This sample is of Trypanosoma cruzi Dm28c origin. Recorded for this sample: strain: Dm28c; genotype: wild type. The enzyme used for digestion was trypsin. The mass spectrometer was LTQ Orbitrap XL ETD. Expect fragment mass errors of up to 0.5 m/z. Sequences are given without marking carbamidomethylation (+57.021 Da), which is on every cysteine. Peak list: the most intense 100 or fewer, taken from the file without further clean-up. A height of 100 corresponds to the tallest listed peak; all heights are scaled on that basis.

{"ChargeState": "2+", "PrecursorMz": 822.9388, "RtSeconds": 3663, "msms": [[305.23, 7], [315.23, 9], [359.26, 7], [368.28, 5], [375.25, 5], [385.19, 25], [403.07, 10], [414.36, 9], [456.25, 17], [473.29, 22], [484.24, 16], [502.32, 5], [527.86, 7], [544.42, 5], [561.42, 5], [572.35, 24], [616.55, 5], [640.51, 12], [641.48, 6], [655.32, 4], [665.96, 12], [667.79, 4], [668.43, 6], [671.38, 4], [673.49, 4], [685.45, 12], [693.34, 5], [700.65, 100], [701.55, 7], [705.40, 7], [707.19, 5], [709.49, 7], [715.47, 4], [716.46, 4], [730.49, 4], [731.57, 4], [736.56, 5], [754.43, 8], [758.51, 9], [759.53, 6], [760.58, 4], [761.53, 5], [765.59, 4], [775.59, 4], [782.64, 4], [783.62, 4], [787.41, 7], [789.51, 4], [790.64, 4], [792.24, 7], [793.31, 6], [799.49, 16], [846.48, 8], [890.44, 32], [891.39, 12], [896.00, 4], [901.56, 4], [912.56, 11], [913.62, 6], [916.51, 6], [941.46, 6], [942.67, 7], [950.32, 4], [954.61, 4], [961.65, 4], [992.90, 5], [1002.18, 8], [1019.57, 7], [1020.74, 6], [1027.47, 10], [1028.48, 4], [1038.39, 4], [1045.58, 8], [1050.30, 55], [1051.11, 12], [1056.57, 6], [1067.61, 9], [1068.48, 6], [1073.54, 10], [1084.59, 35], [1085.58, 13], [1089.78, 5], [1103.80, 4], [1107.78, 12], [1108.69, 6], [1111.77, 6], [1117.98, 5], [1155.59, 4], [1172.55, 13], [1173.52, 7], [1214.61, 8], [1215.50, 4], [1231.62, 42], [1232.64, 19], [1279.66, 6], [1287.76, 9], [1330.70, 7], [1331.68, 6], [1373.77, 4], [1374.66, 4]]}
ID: SNIVFGDLNLVNSPR, almost certain, 99%
Precursor error: -0.0 ppm; Intensity explained: 40%; Measured neutral mass: 1643.863 Da; Order not shown by the fragments: S1-I3, P14-R15
Fragment ions: {"1231.62": "y11", "1084.59": "y10", "572.35": "y5", "473.29": "y4", "1232.64": "y11 13C", "456.25": "y4-NH3", "799.49": "y7", "1172.55": "b11", "1085.58": "y10 13C", "685.45": "y6", "665.96": "y12++", "912.56": "y8", "1027.47": "y9", "1073.54": "b10", "414.36": "b4", "1067.61": "y10-NH3", "315.23": "b3", "846.48": "b8", "1214.61": "y11-NH3", "1045.58": "a10", "359.26": "y3", "1330.70": "y12", "1173.52": "b11 13C", "705.40": "a7", "668.43": "y6-NH3", "913.62": "y8 13C", "1056.57": "b10-NH3", "1068.48": "y10-NH3 13C", "1331.68": "y12 13C", "561.42": "b5", "1028.48": "y9 13C", "1373.77": "b13", "1215.50": "y11-NH3 13C", "1374.66": "b13 13C", "1155.59": "b11-NH3"}